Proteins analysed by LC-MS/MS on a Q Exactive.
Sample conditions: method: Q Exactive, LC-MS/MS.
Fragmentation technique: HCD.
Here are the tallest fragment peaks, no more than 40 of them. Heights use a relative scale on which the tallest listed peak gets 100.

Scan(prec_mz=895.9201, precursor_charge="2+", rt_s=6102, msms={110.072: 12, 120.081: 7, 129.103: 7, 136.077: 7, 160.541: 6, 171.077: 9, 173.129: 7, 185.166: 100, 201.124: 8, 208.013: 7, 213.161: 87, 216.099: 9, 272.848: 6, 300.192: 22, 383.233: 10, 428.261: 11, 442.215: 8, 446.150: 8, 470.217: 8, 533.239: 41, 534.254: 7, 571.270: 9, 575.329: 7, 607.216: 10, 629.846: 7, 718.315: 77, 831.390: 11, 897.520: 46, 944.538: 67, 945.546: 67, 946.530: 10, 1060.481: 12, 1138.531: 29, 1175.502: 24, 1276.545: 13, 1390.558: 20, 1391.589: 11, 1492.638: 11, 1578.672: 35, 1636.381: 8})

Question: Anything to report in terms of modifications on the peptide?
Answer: None to report.

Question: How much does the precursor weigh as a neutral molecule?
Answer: 1789.826 Da, i.e. (m/z − 1.00728) × 2.

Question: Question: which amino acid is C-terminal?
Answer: Glutamate, symbol E.

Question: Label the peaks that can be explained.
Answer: 533.24 -> y4, 718.32 -> y7 +GGA, 831.39 -> y8 +I, 1060.48 -> y10 +DN, 1175.50 -> y11 +D, 1276.55 -> y12 +T, 1578.67 -> y15 +STN, 213.16 -> b2 +VL, 300.19 -> b3 +S, 383.23 -> b4-H2O, 185.17 -> a2, 173.13 -> internal LS-CO, 201.12 -> internal LS, 216.10 -> internal TN, 446.15 -> internal NTDD, 110.07 -> imm H, 120.08 -> imm F

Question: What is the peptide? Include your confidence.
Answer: VLSTNTDDNIGGAHFTE
Est. probability: 0.99
Competing matches: none

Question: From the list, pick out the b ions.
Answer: b2 and b3.

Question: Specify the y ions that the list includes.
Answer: y4, y7, y8, y10, y11, y12 and y15.

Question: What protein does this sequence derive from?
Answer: Heat shock 70 kDa protein 14 (HSPA14, Q0VDF9), residues 217 to 233.

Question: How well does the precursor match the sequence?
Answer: theoretical_mz=895.9132; error=+7.7 ppm.